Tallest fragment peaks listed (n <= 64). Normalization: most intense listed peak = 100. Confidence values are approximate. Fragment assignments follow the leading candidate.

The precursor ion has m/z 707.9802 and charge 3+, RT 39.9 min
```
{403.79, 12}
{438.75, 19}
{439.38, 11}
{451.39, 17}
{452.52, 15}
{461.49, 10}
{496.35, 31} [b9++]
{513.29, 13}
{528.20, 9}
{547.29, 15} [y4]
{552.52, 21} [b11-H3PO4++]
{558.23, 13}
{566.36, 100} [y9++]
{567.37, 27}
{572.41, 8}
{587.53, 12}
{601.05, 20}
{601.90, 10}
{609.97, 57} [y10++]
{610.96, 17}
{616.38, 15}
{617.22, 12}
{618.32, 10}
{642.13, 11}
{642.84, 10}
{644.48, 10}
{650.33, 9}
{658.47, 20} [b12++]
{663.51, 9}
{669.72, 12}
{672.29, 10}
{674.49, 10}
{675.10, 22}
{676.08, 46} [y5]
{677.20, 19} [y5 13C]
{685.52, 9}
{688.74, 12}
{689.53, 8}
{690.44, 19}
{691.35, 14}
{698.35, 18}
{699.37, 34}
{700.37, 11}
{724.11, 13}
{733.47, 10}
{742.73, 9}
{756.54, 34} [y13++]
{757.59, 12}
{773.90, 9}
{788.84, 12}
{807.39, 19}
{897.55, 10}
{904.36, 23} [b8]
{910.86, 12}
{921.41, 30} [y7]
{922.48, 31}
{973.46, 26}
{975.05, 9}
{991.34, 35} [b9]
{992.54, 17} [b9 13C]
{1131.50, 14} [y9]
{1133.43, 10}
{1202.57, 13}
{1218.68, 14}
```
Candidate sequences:
  S(ph)RDATPPVSPINMEDQER, 60%
  SRDAT(ph)PPVSPINMEDQER, 20%
The peaks do not settle the modification site.
Observed mass: 2120.919 Da

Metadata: The specimen is from Homo sapiens. Recorded for this sample: material: breast cancer cell line chromatin; extract: chromatin immunoprecipitation (RIME). Protein cleavage by trypsin. The instrument was LTQ Orbitrap Velos, and the fragmentation method was CID. Fragment masses are of low resolution, good to about 0.5 m/z.